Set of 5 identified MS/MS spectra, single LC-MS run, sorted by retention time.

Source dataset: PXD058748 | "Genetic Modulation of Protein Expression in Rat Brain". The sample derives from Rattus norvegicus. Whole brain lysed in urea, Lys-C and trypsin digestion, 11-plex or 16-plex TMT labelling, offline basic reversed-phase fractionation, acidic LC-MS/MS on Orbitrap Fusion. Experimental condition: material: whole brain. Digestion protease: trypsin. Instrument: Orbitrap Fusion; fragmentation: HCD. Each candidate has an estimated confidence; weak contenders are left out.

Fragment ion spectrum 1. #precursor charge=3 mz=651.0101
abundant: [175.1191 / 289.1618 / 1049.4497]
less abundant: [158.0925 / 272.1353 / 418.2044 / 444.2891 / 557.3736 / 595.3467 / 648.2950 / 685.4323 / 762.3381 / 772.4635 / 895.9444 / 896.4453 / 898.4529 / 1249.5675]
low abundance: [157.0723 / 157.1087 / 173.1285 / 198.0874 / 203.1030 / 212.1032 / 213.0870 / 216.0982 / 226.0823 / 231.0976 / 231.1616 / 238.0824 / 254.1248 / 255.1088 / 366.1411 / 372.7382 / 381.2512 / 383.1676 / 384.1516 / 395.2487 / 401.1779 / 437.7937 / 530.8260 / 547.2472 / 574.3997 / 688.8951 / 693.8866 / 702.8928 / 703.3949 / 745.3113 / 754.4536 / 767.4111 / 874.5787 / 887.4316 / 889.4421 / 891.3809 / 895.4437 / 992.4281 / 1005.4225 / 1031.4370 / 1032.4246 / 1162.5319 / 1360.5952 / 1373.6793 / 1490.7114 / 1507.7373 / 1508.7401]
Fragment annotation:
289.16: y2
175.12: y1
1049.45: y9
272.14: y2-NH3
418.20: y3
762.34: y6
772.46: b4-NH3
595.35: b8^2
158.09: y1-NH3
648.30: y5
685.43: b3-NH3
557.37: b2-NH3
1249.57: y11
745.31: y6-NH3
1490.71: y13
1162.53: y10
891.38: y7
547.25: y4
992.43: y8
213.09: internal TE-H2O
231.16: b1^2
401.18: y3-NH3
693.89: b10-H2O^2
157.11: y1-H2O
1032.42: y9-NH3
1031.44: y9-H2O
231.10: internal TE
395.25: b4^2
703.39: b10^2 iso1
216.10: internal QS
767.41: b11^2
203.10: internal TE-CO
702.89: b10^2
530.83: b7^2
574.40: b2
1360.60: y12-NH3
198.09: internal QS-H2O
Putative peptide: (tmtpro)-RLQSIGTENTEENR (0.99)
Backbone bonds with an ion: 13 of 13
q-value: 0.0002

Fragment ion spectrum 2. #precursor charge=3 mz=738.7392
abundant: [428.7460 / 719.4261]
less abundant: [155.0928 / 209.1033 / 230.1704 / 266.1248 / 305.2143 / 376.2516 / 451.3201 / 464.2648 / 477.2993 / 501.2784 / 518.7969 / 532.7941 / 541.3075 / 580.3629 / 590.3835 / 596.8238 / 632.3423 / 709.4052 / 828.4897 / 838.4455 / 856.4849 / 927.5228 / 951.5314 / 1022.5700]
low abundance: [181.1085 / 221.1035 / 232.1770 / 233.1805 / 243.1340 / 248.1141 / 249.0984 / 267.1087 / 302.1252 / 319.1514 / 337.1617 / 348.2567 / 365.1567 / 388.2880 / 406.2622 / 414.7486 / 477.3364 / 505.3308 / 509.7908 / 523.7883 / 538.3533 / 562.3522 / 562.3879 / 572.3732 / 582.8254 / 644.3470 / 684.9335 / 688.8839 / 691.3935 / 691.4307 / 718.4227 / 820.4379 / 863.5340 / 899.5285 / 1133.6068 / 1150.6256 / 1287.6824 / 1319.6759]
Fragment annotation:
719.43: b4
428.75: b5^2
451.32: y1
856.48: b5
927.52: b6
596.82: b8^2
464.26: b6^2
709.41: y3
580.36: y2
590.38: b3
266.12: internal HQ
532.79: b7^2
305.21: tag ion
477.30: b2
1022.57: y6
632.34: b9^2
209.10: internal HA
951.53: y5
838.45: y4
828.49: a5
376.25: b1
337.16: internal AHQ
249.10: internal EH-H2O
181.11: internal HA-CO
348.26: a1
691.39: y3-H2O
820.44: y4-H2O
691.43: a4
572.37: b3-H2O
1133.61: y7-NH3
562.39: a3
899.53: a6
562.35: y2-H2O
1287.68: y8
523.79: b7-H2O^2
644.35: y8^2
688.88: b10^2
243.13: internal LE
267.11: internal EH
1150.63: y7
Putative peptide: (tmtpro)-ATLEHAHQALEEEK(tmtpro) (0.99)
Backbone bonds with an ion: 13 of 13
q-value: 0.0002

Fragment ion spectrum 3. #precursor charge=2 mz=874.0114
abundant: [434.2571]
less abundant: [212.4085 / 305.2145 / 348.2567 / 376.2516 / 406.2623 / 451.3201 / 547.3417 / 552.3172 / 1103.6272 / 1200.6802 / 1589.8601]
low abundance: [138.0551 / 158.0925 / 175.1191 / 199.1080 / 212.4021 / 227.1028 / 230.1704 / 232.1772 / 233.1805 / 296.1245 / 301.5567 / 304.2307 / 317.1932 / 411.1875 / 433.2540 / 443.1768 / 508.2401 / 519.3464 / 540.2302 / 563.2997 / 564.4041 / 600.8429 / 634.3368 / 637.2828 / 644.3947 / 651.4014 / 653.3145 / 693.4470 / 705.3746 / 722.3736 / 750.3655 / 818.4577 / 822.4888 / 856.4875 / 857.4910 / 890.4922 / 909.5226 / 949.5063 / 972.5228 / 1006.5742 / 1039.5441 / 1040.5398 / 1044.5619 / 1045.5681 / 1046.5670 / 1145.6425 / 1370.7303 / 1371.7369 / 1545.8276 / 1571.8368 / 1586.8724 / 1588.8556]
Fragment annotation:
434.26: b1
547.34: b2
451.32: y1
1200.68: y8
305.21: tag ion
406.26: a1
552.32: y7^2
1103.63: y7
519.35: a2
1006.57: y6
564.40: y2
644.39: b3
637.28: internal PPPSEE
540.23: internal PPSEE
693.45: y3
508.24: internal PPPSE
411.19: internal PPSE
822.49: y4
600.84: y8^2
443.18: internal PSEE
653.31: internal PPSEEI
909.52: y5
Putative peptide: (tmtpro)-ELPPPSEEIK(tmtpro) (0.99)
Backbone bonds with an ion: 9 of 9
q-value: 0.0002
Protein: THO complex subunit 1 (Thoc1, A0ABK0LAE4)

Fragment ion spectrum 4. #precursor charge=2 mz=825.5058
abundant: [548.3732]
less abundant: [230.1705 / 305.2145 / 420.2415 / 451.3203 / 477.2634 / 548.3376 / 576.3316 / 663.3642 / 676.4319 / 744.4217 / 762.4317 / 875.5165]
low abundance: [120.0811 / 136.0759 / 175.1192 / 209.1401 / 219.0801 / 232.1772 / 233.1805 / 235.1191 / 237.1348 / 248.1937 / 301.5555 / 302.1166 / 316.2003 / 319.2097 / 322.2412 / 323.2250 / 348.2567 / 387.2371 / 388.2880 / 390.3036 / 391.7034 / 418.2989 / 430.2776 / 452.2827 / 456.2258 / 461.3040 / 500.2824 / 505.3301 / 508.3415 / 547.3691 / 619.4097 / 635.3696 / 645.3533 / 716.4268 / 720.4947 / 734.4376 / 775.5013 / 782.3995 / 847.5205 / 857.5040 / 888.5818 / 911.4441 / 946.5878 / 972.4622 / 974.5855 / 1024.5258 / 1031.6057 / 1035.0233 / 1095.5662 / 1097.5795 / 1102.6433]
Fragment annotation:
548.37: y2
420.24: b1
875.52: b6
762.43: b5
663.36: b4
576.33: b3
451.32: y1
676.43: y4
744.42: b5-H2O
305.21: tag ion
477.26: b2
548.34: a3
734.44: a5
1031.61: b8
645.35: b4-H2O
775.50: y5
974.59: b7
619.41: y3
1102.64: b9
888.58: y6
847.52: a6
946.59: a7
635.37: a4
857.50: b6-H2O
Putative peptide: (tmtpro)-DGVSVLVGAPK(tmtpro) (0.99)
Backbone bonds with an ion: 10 of 10
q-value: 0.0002
Protein: Integrin subunit alpha 5 (Itga5, A0A8I6A7G7)

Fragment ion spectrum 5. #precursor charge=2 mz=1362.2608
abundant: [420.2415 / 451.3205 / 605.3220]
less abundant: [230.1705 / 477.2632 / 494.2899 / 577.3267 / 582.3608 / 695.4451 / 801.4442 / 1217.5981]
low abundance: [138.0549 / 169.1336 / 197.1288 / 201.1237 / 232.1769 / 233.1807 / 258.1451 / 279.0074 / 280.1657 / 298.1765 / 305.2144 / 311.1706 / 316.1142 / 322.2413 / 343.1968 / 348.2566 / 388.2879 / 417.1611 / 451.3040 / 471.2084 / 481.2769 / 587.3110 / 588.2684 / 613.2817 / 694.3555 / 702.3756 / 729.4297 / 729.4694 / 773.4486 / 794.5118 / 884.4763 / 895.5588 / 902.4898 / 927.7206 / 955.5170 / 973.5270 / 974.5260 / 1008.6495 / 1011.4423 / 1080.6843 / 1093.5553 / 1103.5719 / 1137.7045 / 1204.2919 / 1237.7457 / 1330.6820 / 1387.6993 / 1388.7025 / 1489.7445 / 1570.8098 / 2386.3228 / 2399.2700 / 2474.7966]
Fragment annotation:
605.32: b3
451.32: y1
420.24: b1
577.33: a3
801.44: b5
582.36: y2
695.45: y3
477.26: b2
1217.60: b9
773.45: a5
305.21: tag ion
702.38: b4
902.49: b6
895.56: y5
613.28: internal PVTAED
794.51: y4
884.48: b6-H2O
197.13: internal PV
280.17: internal PVT-H2O
1388.70: b11 iso1
587.31: b3-H2O
258.15: internal GVT
1387.70: b11
974.53: b7 iso1
1008.65: y6
343.20: internal TGAL
955.52: b7-H2O
1237.75: y9
201.12: internal VT
973.53: b7
298.18: internal PVT
316.11: internal AED
169.13: internal PV-CO
1330.68: b10
417.16: internal TAED
Putative peptide: (tmtpro)-DGQPVTAEDLGVTGALTVLMK(tmtpro) (0.99)
Backbone bonds with an ion: 17 of 20
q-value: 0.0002